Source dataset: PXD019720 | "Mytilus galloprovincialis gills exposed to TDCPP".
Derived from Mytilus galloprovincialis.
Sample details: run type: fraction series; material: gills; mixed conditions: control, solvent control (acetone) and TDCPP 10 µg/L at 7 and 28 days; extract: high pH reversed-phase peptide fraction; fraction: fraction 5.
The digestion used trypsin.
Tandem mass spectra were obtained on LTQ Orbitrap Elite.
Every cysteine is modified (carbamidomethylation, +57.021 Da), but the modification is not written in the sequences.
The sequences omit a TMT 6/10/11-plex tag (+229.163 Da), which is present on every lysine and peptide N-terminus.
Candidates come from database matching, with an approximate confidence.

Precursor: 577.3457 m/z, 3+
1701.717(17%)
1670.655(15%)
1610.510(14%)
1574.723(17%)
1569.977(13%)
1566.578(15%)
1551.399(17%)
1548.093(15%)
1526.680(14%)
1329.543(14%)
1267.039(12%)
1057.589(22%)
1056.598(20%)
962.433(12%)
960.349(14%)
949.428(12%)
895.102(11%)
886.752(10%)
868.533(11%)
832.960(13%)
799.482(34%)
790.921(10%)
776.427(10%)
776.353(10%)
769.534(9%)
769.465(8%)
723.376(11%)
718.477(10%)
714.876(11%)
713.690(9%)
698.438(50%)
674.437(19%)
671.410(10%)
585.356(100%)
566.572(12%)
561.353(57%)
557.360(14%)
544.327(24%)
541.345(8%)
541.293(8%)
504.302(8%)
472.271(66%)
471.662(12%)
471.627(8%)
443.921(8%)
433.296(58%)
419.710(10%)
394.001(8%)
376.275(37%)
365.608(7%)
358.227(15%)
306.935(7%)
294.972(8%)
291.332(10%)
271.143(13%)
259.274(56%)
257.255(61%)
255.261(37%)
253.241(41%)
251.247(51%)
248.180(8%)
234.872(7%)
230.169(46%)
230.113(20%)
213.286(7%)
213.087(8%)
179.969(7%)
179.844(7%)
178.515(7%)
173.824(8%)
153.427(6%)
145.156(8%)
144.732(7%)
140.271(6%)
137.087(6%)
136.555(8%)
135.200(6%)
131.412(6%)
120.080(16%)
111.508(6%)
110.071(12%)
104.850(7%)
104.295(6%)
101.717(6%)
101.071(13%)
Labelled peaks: 101.071 -> immonium Q | 230.169 -> intact tag | 358.227 -> b1+ | 376.275 -> y1+ | 433.296 -> y2+ | 472.271 -> b2+ | 544.327 -> y3-NH3+ | 557.360 -> a3+ | 561.353 -> y3+ | 585.356 -> b3+ | 674.437 -> y4+ | 698.438 -> b4+ | 799.482 -> b5+ | 1056.598 -> b7+
Possible sequences:
1) QNILTQELQGK (very strong, 99%)
Mods: only the fixed ones; Calculated monoisotopic mass: 1729.0140 Da; Mass error: +0.7 ppm; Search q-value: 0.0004; Source protein: Mitochondria-eating protein C-terminal domain-containing protein (MGAL_10B048980, A0A8B6BW48); Protein positions: 490-500; Measured neutral mass: 1729.015 Da; Order taken from the database: Q6-E7